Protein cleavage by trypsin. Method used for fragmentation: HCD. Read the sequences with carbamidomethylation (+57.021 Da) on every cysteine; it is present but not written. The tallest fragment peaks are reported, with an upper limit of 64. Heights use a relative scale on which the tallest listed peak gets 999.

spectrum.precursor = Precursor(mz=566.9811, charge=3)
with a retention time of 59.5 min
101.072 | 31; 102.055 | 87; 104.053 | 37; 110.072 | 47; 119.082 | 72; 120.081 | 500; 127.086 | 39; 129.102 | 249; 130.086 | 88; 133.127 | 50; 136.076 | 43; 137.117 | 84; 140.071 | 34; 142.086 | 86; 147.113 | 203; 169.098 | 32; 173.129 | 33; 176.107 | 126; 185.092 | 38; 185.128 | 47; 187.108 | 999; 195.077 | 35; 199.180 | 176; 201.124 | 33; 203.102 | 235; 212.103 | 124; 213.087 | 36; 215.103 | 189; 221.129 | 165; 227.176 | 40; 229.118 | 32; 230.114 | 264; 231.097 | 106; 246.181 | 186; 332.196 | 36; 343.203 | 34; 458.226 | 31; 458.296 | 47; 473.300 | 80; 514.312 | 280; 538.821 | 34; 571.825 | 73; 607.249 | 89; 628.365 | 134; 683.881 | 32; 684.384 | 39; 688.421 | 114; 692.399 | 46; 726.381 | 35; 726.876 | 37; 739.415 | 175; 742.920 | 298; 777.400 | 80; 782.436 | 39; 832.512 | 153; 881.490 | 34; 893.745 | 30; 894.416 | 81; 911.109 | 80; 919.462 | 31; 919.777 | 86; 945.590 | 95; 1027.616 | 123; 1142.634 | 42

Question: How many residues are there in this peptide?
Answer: 15 residues.

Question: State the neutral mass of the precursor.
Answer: 1697.921 Da, obtained as 3 × (m/z − 1.00728).

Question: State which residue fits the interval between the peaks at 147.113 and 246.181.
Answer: The peaks are 99.068 apart, matching valine (V) with residue mass 99.068.

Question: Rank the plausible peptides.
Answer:
* DVTQLDPNKSLLEVK - firm

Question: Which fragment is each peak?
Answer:
* 147.113 = y1
* 246.181 = y2
* 688.421 = y6
* 1027.616 = y9
* 514.312 = y9++
* 1142.634 = y10
* 571.825 = y10++
* 628.365 = y11++
* 692.399 = y12++
* 742.920 = y13++
* 215.103 = b2
* 129.102 = y1-H2O
* 130.086 = y1-NH3
* 683.881 = y12-NH3++
* 187.108 = a2
* 458.226 = int TQLD
* 101.072 = Imm-Q
* 102.055 = Imm-E
* 684.384 = y12-NH3++ M+1

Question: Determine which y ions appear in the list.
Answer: y1, y2, y6, y9, y10, y11, y12 and y13.

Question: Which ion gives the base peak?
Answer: For m/z 187.108, the assignment is a2: the first 2 residues (DV), charge 1+, minus CO.

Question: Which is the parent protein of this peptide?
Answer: FAS-associated factor 1 (FAF1, Q9UNN5), residues 623 to 637.

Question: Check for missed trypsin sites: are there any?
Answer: missed=1; after K9.